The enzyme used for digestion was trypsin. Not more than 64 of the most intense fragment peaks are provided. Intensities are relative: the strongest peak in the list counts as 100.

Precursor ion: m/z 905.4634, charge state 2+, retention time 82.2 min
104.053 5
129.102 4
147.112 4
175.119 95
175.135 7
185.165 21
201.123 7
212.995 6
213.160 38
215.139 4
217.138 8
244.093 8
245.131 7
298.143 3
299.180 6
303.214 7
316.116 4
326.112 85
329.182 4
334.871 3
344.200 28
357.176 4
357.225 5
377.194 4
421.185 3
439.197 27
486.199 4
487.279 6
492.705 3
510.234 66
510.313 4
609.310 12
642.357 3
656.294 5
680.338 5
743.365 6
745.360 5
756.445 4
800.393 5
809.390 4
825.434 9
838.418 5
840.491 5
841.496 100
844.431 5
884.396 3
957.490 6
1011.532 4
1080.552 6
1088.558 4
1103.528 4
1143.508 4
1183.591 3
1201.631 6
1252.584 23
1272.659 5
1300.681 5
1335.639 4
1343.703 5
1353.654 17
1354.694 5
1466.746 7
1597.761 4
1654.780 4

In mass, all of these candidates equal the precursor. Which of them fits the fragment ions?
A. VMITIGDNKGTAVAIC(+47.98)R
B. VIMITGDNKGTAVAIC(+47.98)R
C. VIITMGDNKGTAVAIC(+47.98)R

Answer: B
Matched b and y ions: 14 for A, 17 for B and 14 for C.

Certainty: probable
Interpreted peaks: immonium M = 104.053, y1 = 175.119, a2 = 185.165, b2 = 213.160, IT internal = 215.139, IM-CO internal = 217.138, IM internal = 245.131, y2 = 326.112, GTAV internal = 329.182, b3 = 344.200, y3-H2O = 421.185, y3 = 439.197, y4 = 510.234, y5 = 609.310, y6 = 680.338, b16-H2O^2+ = 809.390, y8 = 838.418, b8 = 844.431, b10-H2O = 1011.532, y10 = 1080.552, b12-H2O = 1183.591, b12 = 1201.631, y12 = 1252.584, b13 = 1300.681, y13-H2O = 1335.639, y13 = 1353.654, b14-NH3 = 1354.694, y14 = 1466.746, y15 = 1597.761